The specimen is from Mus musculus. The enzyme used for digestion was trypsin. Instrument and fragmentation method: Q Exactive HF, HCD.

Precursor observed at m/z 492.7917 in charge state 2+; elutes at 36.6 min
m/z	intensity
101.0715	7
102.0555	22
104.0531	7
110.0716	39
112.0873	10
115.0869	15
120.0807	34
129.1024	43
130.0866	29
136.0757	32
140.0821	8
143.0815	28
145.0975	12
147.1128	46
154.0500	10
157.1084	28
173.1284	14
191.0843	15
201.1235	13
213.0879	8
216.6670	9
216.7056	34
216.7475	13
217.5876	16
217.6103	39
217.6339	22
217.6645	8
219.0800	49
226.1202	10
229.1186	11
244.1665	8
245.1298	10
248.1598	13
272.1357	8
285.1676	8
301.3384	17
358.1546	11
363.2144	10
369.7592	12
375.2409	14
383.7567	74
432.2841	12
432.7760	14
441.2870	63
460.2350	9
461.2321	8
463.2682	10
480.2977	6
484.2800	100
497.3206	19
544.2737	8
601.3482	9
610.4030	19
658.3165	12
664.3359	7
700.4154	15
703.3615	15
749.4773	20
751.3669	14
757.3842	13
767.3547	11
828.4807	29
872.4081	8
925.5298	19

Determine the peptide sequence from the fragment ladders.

Neutral mass 983.569 Da (precursor m/z 492.7917, 2+).

y series, C-terminal end first, starting from the mass of water plus a proton (19.018):
y2 219.0800: +200.0622 = a gap that could be A + E, or C + P
y 601.3482: +382.2682 = a gap, not read here
y 700.4154: +99.0672 = V
y 828.4807: +128.0653 = Q
Whole peptide (MH+) minus the last y ion: 156.10 = R

For the b series, read from the N-terminus and start from a proton (1.007):
b2 285.1676: +284.1603 = a gap that could be Q + R
b4 497.3206: +212.1530 = a gap that could be L/I + V
b5 610.4030: +113.0824 = L/I
Delta mass, final b ion to full peptide (MH+ minus water): 356.16 = a gap, not read here

From b 497.3206, y 601.3482 and the neutral mass: 113.09 = L/I
From b 610.4030, y 219.0800 and the neutral mass: 156.10 = R

That gives RQVLLR[200.0622 Da]; these steps do not settle the rest. Leu and Ile weigh the same, so both are written L.

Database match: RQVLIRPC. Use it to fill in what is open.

200.0622 = PC (calculated 200.062)
The peptide's calculated mass is 983.570 Da.

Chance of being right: 99%
Assigned peaks: 219.0800: y2, 601.3482: y5, 700.4154: y6, 828.4807: y7, 285.1676: b2, 497.3206: b4, 610.4030: b5, 383.7567: b6(2+), 432.2841: b7(2+), 358.1546: y3-17, 480.2977: b4-17, 749.4773: b6-17, 375.2409: b6-17(2+), 484.2800: parent-17(2+), 101.0715: Q immonium, 112.0873: R-17 immonium